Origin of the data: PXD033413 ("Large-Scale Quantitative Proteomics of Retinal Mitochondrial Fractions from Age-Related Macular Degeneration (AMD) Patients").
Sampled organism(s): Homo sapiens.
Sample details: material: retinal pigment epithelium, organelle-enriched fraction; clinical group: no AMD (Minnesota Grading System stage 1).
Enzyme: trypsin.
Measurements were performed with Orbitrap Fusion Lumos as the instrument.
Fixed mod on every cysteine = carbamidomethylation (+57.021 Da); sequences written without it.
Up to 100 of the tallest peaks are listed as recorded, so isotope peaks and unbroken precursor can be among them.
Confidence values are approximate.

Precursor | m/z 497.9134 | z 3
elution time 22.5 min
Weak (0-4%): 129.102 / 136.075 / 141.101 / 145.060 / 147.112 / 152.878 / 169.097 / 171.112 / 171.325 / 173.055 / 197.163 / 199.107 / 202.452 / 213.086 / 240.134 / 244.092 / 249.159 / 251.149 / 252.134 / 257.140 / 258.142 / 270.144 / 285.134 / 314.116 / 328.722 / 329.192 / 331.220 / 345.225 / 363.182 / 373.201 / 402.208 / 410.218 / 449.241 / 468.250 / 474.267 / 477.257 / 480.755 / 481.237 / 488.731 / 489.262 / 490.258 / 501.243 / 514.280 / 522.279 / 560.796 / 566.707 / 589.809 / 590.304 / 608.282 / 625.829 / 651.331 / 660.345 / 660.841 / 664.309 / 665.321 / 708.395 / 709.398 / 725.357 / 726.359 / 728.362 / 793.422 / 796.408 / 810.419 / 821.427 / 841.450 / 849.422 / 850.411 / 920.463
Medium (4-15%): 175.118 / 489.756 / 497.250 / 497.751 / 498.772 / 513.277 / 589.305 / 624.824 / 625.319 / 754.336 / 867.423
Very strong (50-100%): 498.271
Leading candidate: N(deam)GAAGGPRPAPTDGPR
Reliability: 0.98
Modified residues: deamidation on N1; Chemical formula: C61H98N22O22; Monoisotopic mass: 1490.7226 Da; Precursor error: -2.8 ppm; Share of listed intensity explained: 15%; Cleavages seen: 7 of 15; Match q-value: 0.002; Source protein: Ceramide synthase 4 (CERS4, Q9HA82); Location: 364-379; Species: Homo sapiens; Neutral mass: 1490.718 Da; Order not shown by the fragments: N1-G2, G6-A10, P11-D13, G14-P15
Fragment matches:
| m/z | ion |
|---|---|
| 145.060 | a2 |
| 173.055 | b2 |
| 175.118 | y1 |
| 244.092 | b3 |
| 252.134 | int(APT-H2O) |
| 270.144 | int(APT) |
| 329.192 | y3 |
| 560.796 | y11++ |
| 589.305 | y12++ |
| 589.809 | y12++ isotope |
| 624.824 | y13++ |
| 651.331 | y14-H2O++ |
| 660.345 | y14++ |
| 660.841 | y14++ isotope |
| 664.309 | b8-H2O |
| 850.411 | b10 |